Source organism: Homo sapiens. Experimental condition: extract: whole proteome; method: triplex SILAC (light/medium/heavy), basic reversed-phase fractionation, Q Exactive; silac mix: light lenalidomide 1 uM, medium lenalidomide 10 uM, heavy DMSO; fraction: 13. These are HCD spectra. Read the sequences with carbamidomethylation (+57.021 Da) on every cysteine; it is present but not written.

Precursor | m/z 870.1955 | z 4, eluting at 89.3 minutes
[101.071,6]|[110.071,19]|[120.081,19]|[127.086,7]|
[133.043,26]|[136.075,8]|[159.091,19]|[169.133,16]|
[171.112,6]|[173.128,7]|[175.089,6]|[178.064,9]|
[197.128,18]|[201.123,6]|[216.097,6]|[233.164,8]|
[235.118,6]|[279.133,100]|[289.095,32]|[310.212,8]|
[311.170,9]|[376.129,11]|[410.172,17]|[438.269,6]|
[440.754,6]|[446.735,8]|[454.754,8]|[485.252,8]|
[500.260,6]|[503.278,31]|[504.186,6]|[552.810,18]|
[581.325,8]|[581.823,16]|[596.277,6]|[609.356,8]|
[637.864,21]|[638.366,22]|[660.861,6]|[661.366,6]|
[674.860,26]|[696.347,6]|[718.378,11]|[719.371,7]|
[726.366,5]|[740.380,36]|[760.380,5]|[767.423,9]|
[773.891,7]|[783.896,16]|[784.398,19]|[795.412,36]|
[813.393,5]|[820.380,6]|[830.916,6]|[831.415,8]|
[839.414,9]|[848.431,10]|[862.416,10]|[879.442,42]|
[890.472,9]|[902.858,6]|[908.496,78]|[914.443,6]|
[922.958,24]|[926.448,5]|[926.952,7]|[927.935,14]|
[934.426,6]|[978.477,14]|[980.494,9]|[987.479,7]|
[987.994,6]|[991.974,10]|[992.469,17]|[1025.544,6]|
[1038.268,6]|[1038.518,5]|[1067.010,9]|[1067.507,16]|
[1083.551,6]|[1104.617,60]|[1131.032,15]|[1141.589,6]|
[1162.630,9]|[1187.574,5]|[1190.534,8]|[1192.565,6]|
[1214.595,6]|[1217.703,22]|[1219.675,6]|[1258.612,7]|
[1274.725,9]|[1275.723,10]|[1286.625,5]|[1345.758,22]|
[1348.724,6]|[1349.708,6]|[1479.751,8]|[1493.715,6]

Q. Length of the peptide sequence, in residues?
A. It contains 31 residues.

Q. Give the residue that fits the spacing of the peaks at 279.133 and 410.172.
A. That is a gap of 131.039, so it matches methionine (M) (residue mass 131.040).

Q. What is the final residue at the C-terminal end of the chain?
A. Tyrosine (Y).

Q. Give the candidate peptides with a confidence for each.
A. IFSHPNVLPVLGACQSPPAPHPTLITHWMPY
Certainty: 99%
Not ruled out: none found

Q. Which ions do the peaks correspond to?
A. immonium Q = 101.071, immonium H = 110.071, immonium F = 120.081, immonium C(cam) = 133.043, immonium Y = 136.075, immonium W = 159.091, int. PV-CO = 169.133, int. LG = 171.112, int. PV = 197.128, int. QS = 216.097, a2 = 233.164, int. HP = 235.118, y2 = 279.133, int. CQ = 289.095, int. VLP = 310.212, int. PNV = 311.170, int. CQS = 376.129, y3 = 410.172, int. PVLGA = 438.269, b8++ = 454.754, b4 = 485.252, int. PPAPH = 500.260, b9++ = 503.278, b10++ = 552.810, b11++ = 609.356, b12++ = 637.864, b12++ isotope = 638.366, b6 = 696.347, a7 = 767.423, b7 = 795.412, y14++ = 830.916, y14++ isotope = 831.415, y15++ = 879.442, b8 = 908.496, y16++ = 922.958, y17-NH3++ = 978.477, y18++ = 1067.010, y18++ isotope = 1067.507, b10 = 1104.617, y20++ = 1131.032, y21++ = 1187.574, b11 = 1217.703, b12 = 1274.725, b12 isotope = 1275.723, b13 = 1345.758

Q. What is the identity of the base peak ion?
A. m/z 279.133 is labelled y2, which refers to the last 2 residues (PY), charge 1+.

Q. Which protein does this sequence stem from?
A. Scaffold protein ILK (ILK, Q13418), residues 244 to 274.

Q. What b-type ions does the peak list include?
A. b4, b6, b7, b8, b9, b10, b11, b12 and b13.